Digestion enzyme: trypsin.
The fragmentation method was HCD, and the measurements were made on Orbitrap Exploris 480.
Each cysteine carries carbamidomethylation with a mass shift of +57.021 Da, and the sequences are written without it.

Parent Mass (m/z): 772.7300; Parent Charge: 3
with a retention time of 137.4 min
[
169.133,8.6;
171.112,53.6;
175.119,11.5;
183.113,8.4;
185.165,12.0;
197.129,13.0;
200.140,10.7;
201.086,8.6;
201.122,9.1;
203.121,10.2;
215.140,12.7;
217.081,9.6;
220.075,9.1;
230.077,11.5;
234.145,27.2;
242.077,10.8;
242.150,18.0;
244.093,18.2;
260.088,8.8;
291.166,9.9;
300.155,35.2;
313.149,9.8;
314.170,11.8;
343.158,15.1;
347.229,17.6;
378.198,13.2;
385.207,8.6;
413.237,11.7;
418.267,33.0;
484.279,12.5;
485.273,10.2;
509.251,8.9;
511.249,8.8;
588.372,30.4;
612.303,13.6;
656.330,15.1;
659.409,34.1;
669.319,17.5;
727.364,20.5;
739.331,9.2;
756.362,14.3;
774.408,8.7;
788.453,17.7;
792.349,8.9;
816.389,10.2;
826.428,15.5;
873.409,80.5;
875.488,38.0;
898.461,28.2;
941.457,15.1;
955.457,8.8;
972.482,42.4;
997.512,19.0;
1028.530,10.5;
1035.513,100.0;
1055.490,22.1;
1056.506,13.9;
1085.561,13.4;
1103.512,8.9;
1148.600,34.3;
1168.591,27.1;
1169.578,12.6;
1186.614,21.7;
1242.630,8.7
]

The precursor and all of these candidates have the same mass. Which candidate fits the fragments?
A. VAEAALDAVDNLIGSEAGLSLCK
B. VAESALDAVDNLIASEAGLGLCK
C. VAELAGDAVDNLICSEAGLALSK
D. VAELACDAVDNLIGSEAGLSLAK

C (VAELAGDAVDNLICSEAGLALSK).

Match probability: 0.99
Explained peaks:
| m/z | ion |
|---|---|
| 234.145 | y2 |
| 347.229 | y3 |
| 418.267 | y4 |
| 588.372 | y6 |
| 659.409 | y7 |
| 788.453 | y8 |
| 875.488 | y9 |
| 1035.513 | y10 |
| 1148.600 | y11 |
| 171.112 | b2 |
| 300.155 | b3 |
| 413.237 | b4 |
| 484.279 | b5 |
| 656.330 | b7 |
| 727.364 | b8 |
| 826.428 | b9 |
| 941.457 | b10 |
| 1055.490 | b11 |
| 1168.591 | b12 |
| 201.122 | y4-NH3(2+) |
| 509.251 | y10-H2O(2+) |
| 201.086 | internal AE |
| 217.081 | internal SE |
| 230.077 | internal DN |
| 242.150 | internal LAG |
| 244.093 | internal AGD |
| 314.170 | internal AEL |
| 385.207 | internal AELA |
Another precursor seems to contribute: GDSVTLVGFGSFSSGK, charge 2, m/z 772.88; its peaks: b3 260.088, y3 291.166, y4 378.198, y6 612.303, y7 669.319, y8 816.389, y9 873.409, y10 972.482, y11 1085.561, y12 1186.614